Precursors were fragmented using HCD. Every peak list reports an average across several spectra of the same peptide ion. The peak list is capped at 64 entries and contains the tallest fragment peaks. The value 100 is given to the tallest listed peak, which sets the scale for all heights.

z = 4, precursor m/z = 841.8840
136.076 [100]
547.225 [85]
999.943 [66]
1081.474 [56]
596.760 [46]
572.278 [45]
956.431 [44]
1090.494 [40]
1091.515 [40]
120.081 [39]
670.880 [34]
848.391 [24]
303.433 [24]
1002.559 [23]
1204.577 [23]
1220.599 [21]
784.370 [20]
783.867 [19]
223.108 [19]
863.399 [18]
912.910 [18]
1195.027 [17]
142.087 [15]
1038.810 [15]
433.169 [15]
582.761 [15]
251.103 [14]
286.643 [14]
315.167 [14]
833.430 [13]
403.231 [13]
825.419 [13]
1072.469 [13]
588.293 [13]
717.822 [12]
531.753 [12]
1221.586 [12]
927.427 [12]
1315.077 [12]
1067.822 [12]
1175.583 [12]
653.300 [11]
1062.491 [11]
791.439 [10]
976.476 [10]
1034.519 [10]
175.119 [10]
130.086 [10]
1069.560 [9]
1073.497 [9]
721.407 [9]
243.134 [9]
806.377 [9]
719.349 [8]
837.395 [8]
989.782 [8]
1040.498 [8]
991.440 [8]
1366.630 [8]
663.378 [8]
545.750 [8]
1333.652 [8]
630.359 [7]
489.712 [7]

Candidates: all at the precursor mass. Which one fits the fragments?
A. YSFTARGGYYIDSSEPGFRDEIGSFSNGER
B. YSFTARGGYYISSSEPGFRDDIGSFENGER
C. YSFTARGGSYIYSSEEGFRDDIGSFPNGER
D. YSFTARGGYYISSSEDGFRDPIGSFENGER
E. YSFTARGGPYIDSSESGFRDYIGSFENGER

YSFTARGGSYIYSSEEGFRDDIGSFPNGER (C).

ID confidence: 0.99
Marked peaks:
120.081  imm(F)
136.076  imm(Y)
175.119  y1
223.108  a2
251.103  b2
286.643  y5^2
545.750  b10^2
572.278  y5
719.349  y6
783.867  y14^2
784.370  y14^2 M+1
806.377  y7
848.391  y15^2
863.399  y8
912.910  y16^2
927.427  b9
956.431  y17^2
976.476  y9
989.782  y27^3
991.440  y18-NH3^2
999.943  y18^2
1038.810  y28^3
1062.491  a10
1067.822  y29^3
1081.474  y19^2
1090.494  b10
1091.515  y10
1195.027  b21^2
1315.077  b24-NH3^2
1366.630  b12